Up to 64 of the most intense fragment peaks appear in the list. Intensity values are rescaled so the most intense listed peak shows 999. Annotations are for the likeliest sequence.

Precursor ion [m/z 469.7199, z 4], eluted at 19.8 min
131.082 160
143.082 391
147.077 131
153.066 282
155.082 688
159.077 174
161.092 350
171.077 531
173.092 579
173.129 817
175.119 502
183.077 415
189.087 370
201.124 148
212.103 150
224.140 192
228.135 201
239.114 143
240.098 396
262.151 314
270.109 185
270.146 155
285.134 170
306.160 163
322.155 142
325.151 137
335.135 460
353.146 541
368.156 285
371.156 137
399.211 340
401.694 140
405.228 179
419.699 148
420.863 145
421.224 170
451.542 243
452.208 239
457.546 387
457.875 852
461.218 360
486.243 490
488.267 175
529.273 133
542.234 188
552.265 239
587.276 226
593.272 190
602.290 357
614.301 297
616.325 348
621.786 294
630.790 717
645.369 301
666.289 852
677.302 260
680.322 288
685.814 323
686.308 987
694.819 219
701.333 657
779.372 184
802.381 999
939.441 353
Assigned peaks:
802.381 y7
173.129 int. TV-CO
630.790 y11++
701.333 y6
173.092 a2
171.077 int. ST-H2O
175.119 y1
486.243 y4
183.077 b2-H2O
189.087 int. ST
461.218 y8-H2O++
939.441 y8
161.092 int. ST-CO
399.211 y3
685.814 y12-H2O++
262.151 y2
614.301 y5
621.786 y11-H2O++
587.276 y10++
694.819 y12++
228.135 int. VQ
270.109 b3-H2O
159.077 int. AS
285.134 int. FH
131.082 int. AS-CO
201.124 int. TV
419.699 y15++++
420.863 y11+++
239.114 int. HT
401.694 y7++
371.156 b4-H2O
Top candidate: EASTVQSSFHTSQSHSR 0.99
Modified residues: none
Molecular formula: C76H118N26O30
Calculated mass: 1874.8507 Da
Mass error: -0.1 ppm
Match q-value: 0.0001
Species: Sparus aurata
Stretches of unproven order: E1-A2, S3-V5, S8-F9

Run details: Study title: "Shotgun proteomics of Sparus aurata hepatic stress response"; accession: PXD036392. Sample source (organism): Sparus aurata. The sample: material: liver; trial: overcrowding; time: 54 days. Digestion was done with trypsin. The mass spectrometer used for acquisition was Q Exactive.